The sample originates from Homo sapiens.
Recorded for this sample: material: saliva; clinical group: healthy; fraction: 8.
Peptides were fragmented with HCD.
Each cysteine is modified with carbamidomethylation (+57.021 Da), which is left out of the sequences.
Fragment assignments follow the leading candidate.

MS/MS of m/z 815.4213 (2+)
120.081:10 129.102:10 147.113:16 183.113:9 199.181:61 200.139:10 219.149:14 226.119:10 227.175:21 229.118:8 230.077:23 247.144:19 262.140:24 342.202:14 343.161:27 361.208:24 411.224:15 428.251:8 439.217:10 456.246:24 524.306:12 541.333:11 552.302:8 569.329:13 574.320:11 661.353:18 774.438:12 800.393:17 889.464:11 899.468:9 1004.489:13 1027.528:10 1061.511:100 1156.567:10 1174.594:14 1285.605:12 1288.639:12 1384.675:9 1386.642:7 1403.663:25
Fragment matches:
y(1) +K 147.113
y(2) +D 262.140
y(3) +V 361.208
y(5) +NV 574.320
y(6) +S 661.353
y(7) +L 774.438
y(8) +D 889.464
y(9) +N(deam) 1004.489
y(10) +G 1061.511
y(11) +L 1174.594
y(12) +N 1288.639
y(13) +D 1403.663
b(2) +LL 227.175
b(3) +D 342.202
b(4) +N 456.246
b(5) +L 569.329
y(1)-H2O 129.102
y(13)-NH3 1386.642
b(4)-NH3 439.217
b(5)-NH3 552.302
a(2) 199.181
a(4) 428.251
a(5) 541.333
int. LD 229.118
int. DN 230.077
int. LDN 343.161
Best match: LLDNLGN(deam)DLSNVVDK
Confidence: 0.99
Formula: C69H116N18O27
Theoretical neutral mass: 1628.8257 Da
Precursor mass error: +1.4 ppm
Explained intensity: 76%
Backbone bonds with an ion: 12 of 14
Source protein: BPI fold-containing family A member 2 (BPIFA2, Q96DR5)
Location: 21-35
Species: Homo sapiens
Residues whose order the peaks leave open: N11-V12